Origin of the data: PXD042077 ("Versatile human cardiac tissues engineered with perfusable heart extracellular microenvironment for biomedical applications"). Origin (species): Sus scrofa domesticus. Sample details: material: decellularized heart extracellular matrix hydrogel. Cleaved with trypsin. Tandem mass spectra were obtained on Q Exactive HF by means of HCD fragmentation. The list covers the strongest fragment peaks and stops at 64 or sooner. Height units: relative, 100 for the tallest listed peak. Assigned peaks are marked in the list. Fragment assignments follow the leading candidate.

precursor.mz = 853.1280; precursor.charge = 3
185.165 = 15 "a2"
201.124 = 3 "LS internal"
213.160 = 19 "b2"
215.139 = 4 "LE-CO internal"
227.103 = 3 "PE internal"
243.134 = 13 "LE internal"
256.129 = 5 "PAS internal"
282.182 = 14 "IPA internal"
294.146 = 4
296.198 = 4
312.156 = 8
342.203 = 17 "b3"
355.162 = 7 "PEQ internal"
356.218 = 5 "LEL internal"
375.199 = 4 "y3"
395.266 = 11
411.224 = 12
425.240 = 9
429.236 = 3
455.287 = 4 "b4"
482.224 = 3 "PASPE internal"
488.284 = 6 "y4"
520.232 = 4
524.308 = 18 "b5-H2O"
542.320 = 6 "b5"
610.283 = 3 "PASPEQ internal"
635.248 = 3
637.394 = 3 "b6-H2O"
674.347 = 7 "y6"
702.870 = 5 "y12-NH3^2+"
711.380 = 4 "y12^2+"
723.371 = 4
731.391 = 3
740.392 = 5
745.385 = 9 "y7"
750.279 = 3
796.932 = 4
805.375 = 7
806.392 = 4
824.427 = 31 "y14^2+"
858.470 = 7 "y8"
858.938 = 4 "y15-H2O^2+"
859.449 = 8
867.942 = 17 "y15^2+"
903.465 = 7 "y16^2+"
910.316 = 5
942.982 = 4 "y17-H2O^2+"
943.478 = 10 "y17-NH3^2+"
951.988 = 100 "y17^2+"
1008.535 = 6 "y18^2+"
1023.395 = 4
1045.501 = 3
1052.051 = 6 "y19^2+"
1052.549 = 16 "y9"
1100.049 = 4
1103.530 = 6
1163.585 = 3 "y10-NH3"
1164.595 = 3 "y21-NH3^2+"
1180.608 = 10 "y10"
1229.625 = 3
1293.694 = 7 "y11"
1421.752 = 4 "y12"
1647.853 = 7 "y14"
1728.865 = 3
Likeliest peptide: VLELSIPASPEQIQH(cam)LAGEIAER (prob. 90%)
Modified residues: carbamidomethylation on H15
Molecular formula: C112H185N31O37
Explained intensity: 77%
Precursor neutral mass: 2556.362 Da
Residues the ladder does not order: V1-L2, P10-E11, G18-E19, A21-R23